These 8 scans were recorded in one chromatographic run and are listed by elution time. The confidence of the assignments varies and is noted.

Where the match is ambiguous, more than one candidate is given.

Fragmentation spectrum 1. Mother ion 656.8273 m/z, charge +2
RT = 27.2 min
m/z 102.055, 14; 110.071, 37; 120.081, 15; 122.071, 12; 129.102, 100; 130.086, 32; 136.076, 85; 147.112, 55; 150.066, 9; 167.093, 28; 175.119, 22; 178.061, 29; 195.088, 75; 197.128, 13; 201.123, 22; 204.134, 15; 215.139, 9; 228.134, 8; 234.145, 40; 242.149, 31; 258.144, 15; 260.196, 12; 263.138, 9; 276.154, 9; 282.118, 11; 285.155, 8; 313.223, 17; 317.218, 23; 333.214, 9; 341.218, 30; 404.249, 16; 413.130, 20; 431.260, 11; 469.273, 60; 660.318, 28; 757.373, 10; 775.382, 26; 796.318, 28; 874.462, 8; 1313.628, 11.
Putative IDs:
1. GHSN[+0.9840]DVNAIAVSK - tentative
2. GHSNDVN[+0.9840]AIAVSK - speculative
Same sequence; the site is what is uncertain.
Protein match: Putative guanine nucleotide-binding protein beta 1, 4 (G protein beta1, 4) (G4VTR5)
Marked peaks for the leading candidate: 110.071 = immonium H, 129.102 = y1-H2O, 130.086 = y1-NH3, 147.112 = y1, 167.093 = a2, 195.088 = b2, 234.145 = y2, 258.144 = int AVS, 282.118 = b3, 285.155 = int VNA, 333.214 = y3, 404.249 = y4, 796.318 = b8

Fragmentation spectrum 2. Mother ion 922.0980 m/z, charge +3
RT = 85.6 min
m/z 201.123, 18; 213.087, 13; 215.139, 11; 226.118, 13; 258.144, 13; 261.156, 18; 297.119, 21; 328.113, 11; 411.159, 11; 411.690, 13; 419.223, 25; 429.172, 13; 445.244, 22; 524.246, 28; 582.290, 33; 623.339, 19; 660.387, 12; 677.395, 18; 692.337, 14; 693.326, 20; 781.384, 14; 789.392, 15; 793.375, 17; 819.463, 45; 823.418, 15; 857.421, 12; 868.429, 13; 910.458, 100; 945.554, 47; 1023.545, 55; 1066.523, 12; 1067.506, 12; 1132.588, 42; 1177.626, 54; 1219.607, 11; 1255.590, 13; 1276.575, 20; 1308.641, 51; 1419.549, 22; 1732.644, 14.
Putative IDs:
1. VIPDDESQRENC[+57.0215]TSPSEPVTFVEK selected as M+1 - tentative
2. VIPDDESQREN[+0.9840]C[+57.0215]TSPSEPVTFVEK - speculative
A deamidated peptide is hard to tell from a heavier isotope of the unmodified one.
Marked peaks for the leading candidate: 258.144 = y2-H2O, 623.339 = y5, 819.463 = y7, 1132.588 = y10, 1219.607 = y11

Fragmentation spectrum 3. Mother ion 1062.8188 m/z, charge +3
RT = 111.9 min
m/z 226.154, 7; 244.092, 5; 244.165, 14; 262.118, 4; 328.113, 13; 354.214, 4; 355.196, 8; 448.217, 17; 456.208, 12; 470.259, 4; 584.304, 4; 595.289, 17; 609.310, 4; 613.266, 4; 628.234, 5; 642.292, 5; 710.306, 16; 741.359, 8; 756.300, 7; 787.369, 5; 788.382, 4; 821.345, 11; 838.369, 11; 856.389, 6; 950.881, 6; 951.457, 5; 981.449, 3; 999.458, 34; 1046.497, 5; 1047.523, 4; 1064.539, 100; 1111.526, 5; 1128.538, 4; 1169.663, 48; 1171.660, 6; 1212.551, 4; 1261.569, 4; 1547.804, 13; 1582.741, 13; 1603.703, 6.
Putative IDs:
1. KPDDWVDEQFIDDPDDKKPDNWDQPK selected as M+1 - good
Matched intensity: 37%
Order taken from the database: K1-P2, E8-D13, P14-K18, P19-D20, N21-Q24, P25-K26
Marked peaks: 226.154 = b2, 244.165 = y2, 328.113 = int PDD, 354.214 = y3-H2O, 355.196 = y3-NH3, 456.208 = b4, 584.304 = int PDDKK, 613.266 = int PDDWV, 628.234 = int PDNWD, 642.292 = b5, 741.359 = b6, 756.300 = int PDNWDQ, 787.369 = y6, 838.369 = b7-H2O, 856.389 = b7, 981.449 = y8-H2O, 999.458 = y8, 1582.741 = y13, 1603.703 = b13

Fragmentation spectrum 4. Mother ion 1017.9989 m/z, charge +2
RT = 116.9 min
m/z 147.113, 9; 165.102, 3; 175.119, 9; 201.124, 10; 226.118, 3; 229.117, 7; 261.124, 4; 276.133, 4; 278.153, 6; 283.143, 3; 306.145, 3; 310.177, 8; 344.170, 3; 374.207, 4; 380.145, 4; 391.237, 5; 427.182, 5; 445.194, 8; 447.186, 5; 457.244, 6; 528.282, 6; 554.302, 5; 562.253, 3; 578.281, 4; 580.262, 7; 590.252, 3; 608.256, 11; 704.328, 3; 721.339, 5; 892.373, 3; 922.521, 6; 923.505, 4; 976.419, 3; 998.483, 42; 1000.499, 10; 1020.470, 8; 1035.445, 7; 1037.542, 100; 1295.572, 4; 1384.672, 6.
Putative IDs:
1. SAFQQN[+0.9840]KDDPYLVAFYK - tentative
2. SAFQQNKDDPYLVAFYK selected as M+1 - speculative
3. SAFQQ[+0.9840]NKDDPYLVAFYK - speculative
4. SAFQ[+0.9840]QNKDDPYLVAFYK - speculative
Marked peaks for the leading candidate: 147.113 = y1, 278.153 = a3, 306.145 = b3, 310.177 = y2, 457.244 = y3, 528.282 = y4, 1035.445 = b9

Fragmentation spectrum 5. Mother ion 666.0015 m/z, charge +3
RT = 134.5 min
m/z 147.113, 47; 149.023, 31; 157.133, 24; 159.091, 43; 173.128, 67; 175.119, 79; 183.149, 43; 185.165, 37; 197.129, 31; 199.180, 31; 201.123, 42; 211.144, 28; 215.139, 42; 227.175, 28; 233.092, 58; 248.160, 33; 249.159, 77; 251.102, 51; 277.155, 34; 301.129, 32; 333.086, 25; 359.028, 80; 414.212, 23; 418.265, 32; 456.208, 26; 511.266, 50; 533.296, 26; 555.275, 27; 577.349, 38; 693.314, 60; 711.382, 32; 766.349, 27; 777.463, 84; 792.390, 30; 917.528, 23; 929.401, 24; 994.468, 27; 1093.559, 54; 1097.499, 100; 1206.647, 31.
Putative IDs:
1. YDPIYHLSLTVC[+57.0215]DGITK selected as M+1 - firm
Matched intensity: 32%
Protein match: Signal peptidase complex subunit 2 (A0A3Q0KDE8)
Order taken from the database: Y1-H6, S8-T10, G14-I15
Marked peaks: 147.113 = y1, 201.123 = y4-NH3^2, 248.160 = y2, 251.102 = a2, 333.086 = int C[+57.0215]DG, 414.212 = int IYH, 418.265 = y4, 511.266 = int PIYH, 533.296 = y5, 693.314 = y6, 711.382 = int PIYHLS, 792.390 = y7, 1093.559 = y10, 1206.647 = y11

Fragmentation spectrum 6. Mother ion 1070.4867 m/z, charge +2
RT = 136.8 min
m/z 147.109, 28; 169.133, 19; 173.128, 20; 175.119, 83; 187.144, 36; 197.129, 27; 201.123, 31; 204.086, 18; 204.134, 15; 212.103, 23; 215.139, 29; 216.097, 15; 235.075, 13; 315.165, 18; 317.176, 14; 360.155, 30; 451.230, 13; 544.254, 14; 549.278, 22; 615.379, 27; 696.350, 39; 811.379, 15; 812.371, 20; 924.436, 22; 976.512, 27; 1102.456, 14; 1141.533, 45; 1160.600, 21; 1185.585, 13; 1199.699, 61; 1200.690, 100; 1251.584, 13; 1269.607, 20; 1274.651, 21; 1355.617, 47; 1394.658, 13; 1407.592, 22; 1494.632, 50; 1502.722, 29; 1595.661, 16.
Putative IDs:
1. SISM[+15.9949]SNFSQSEIDFLC[+57.0215]TR selected as M+2 - good
Matched intensity: 27%
Protein match: Putative hiv-1 rev binding protein, hrbl (G4V8H9)
Order taken from the database: S1-I2, S3-N6, S8-I12, L15-T17
Marked peaks: 173.128 = a2, 175.119 = y1, 201.123 = b2, 549.278 = y4, 696.350 = y5, 811.379 = y6, 1251.584 = y10-NH3, 1355.617 = y11, 1502.722 = y12

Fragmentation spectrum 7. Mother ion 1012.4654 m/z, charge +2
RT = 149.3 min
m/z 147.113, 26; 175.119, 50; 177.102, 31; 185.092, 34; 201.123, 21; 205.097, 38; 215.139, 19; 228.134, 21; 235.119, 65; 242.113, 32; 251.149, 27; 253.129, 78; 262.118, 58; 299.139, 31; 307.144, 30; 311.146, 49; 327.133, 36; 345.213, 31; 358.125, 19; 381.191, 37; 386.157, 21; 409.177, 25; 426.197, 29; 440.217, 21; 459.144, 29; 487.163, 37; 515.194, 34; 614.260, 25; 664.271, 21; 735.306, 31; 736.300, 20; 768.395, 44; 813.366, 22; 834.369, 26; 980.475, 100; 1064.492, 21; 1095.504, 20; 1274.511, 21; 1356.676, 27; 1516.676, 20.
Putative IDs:
1. GFGFVC[+57.0215]FLDPDHAENAVK selected as M+1 - fair
Marked peaks: 147.113 = y1, 177.102 = a2, 205.097 = b2, 262.118 = b3, 664.271 = int PDHAEN, 768.395 = y7, 980.475 = y9, 1095.504 = y10

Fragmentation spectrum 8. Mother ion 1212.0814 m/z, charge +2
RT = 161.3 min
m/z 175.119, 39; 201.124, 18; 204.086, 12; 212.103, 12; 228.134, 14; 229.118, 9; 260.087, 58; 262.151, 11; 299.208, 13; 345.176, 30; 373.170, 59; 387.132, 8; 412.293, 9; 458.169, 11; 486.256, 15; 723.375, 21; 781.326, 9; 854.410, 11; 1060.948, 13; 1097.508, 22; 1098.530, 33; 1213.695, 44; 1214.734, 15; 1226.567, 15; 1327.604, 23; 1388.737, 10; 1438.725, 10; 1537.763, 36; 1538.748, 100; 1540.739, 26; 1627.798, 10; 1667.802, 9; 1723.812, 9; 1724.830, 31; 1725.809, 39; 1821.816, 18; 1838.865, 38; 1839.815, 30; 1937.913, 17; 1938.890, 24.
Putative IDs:
1. SGDIIVN[+0.9840]GEPITEGWMYGTVQR - good
Matched intensity: 49%
Order taken from the database: S1-D3, G8-E9, P10-I11, G14-W15, Y17-Q21
Marked peaks: 175.119 = y1, 201.124 = int TV, 228.134 = int VQ, 229.118 = int DI, 260.087 = b3, 345.176 = a4, 373.170 = b4, 486.256 = b5, 723.375 = y6, 854.410 = y7, 1097.508 = y9, 1226.567 = y10, 1327.604 = y11, 1537.763 = y13, 1723.812 = y15, 1821.816 = y16-NH3, 1838.865 = y16, 1937.913 = y17

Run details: Origin (species): Schistosoma mansoni. Conditions of this sample: material: male head; time: adult, 45 days after mouse infection; sex: male. Proteolytic enzyme: trypsin.